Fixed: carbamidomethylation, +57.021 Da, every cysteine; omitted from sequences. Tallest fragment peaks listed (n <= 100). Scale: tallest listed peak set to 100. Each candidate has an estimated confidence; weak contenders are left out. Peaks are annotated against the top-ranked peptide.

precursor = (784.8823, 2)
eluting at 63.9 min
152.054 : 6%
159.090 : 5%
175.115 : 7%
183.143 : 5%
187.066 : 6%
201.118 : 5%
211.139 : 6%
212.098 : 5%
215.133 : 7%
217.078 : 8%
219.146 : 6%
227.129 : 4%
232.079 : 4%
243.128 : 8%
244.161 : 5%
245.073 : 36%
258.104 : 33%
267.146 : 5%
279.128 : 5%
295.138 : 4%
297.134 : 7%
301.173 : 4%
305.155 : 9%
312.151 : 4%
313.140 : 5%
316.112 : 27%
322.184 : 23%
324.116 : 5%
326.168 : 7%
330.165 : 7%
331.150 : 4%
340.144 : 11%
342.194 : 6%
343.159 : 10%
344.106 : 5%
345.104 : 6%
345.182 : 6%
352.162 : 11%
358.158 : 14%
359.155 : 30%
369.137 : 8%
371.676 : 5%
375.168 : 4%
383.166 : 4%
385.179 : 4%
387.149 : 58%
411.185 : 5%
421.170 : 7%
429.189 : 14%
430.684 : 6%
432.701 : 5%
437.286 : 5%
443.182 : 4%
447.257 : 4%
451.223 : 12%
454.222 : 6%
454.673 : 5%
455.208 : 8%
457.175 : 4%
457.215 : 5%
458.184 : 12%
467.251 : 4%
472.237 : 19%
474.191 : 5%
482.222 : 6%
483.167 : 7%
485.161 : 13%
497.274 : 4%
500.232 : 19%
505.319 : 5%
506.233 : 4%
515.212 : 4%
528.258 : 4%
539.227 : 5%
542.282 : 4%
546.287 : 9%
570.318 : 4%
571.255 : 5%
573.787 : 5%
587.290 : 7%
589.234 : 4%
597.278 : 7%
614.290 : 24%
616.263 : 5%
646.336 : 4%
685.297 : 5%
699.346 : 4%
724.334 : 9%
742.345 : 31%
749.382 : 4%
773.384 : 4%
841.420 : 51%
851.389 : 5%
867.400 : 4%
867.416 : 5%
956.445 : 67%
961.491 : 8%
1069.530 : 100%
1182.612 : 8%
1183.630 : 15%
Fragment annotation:
m/z 322.184: y(2)
m/z 451.223: y(3)
m/z 614.290: y(4)
m/z 742.345: y(5)
m/z 841.420: y(6)
m/z 956.445: y(7)
m/z 1069.530: y(8)
m/z 1182.612: y(9)
m/z 258.104: b(3)
m/z 387.149: b(4)
m/z 500.232: b(5)
m/z 305.155: y(2)-NH3
m/z 597.278: y(4)-NH3
m/z 724.334: y(5)-H2O
m/z 369.137: b(4)-H2O
m/z 482.222: b(5)-H2O
m/z 359.155: a(4)
m/z 472.237: a(5)
m/z 245.073: DE internal
m/z 316.112: ADE internal
m/z 343.159: DVQ internal
m/z 358.158: DEI internal
m/z 421.170: QYE internal
Call: AADEILDVQYEFR
Estimated confidence: confident
Modifications: none; Molecular formula: C70H105N17O24; Intensity explained: 58%; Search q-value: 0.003; Protein match: Tail fibre protein (gp40, A9J7D0); Protein positions: 155-167; Organism: Pseudomonas phage; Specificity: one end was not made by the enzyme; Order taken from the database: A1-D3, F12-R13

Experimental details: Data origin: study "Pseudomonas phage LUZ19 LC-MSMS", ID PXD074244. In terms of species, the sample is from Pseudomonas phage LUZ19. The digestion used trypsin. Analysis was carried out on impact II.